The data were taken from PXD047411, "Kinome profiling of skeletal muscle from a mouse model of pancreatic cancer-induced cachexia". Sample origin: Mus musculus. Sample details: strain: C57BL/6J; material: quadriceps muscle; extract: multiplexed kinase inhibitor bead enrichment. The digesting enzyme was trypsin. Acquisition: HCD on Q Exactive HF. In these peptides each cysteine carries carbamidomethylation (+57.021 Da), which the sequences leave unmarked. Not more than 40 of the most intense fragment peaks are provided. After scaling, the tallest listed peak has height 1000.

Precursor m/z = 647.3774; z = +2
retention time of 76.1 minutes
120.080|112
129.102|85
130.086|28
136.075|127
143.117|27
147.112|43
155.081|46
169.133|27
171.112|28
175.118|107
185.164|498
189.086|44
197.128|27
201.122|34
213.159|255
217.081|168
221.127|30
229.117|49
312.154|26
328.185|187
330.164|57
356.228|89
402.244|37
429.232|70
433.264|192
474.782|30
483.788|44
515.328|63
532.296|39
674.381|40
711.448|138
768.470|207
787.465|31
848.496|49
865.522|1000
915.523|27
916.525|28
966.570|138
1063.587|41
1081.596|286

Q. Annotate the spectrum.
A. 155.081 internal-PG; 169.133 internal-PV-CO; 175.118 y1+; 185.164 a2+; 189.086 internal-DT-CO; 197.128 internal-PV; 201.122 internal-LD-CO; 213.159 b2+; 217.081 internal-DT; 229.117 internal-LD; 312.154 internal-LDT-H2O; 328.185 b3+; 330.164 internal-LDT; 356.228 y6++; 402.244 y3+; 429.232 b4+; 433.264 y8++; 474.782 y9-H2O++; 483.788 y9++; 515.328 y4+; 532.296 y10-H2O++; 711.448 y6+; 768.470 y7+; 848.496 y8-NH3+; 865.522 y8+; 966.570 y9+; 1063.587 y10-H2O+; 1081.596 y10+

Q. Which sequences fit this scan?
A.
* VLDTPGPVLNLR | 0.99

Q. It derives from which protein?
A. Titin (Ttn, A2ASS6), residues 22653 to 22664.

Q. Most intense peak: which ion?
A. m/z 865.522 is identified as y8+, representing the last 8 residues (PGPVLNLR), charge 1+.

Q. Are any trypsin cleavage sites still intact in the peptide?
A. None.